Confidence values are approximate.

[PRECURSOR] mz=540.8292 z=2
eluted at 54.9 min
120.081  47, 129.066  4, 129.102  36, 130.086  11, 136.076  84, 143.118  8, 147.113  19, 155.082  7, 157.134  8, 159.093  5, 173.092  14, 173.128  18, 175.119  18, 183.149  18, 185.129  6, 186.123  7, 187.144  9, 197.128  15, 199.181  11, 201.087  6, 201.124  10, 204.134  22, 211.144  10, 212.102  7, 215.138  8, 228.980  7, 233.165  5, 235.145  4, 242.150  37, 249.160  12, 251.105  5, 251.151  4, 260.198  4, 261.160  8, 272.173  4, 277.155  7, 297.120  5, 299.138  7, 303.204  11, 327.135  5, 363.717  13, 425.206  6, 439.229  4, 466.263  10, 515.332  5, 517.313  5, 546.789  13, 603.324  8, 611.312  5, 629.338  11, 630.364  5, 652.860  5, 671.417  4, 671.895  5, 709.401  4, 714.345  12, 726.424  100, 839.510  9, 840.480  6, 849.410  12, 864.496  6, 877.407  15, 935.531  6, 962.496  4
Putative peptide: GALLPNLNLR
How sure: 0.98
PTMs: none | Chemical formula: C48H85N15O13 | Theoretical neutral mass: 1079.6451 Da | Bonds covered: 5 of 9 | Neutral mass: 1079.644 Da
Explained peaks: 726.424 [y6], 242.150 [b3], 175.119 [y1], 363.717 [y6²⁺], 839.510 [y7], 515.332 [y4], 709.401 [y6-NH3], 129.066 [b2], 439.229 [int. PNLN]

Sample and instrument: Sample details: organism: Metallosphaera javensis and Candidatus Micrarchaeota ARM-1; material: whole cells; treatment: co-culture with symbiont ARM-1. Digestion of the proteins employed trypsin. The measurements used Orbitrap Exploris 480 as the mass spectrometer and HCD for fragmentation.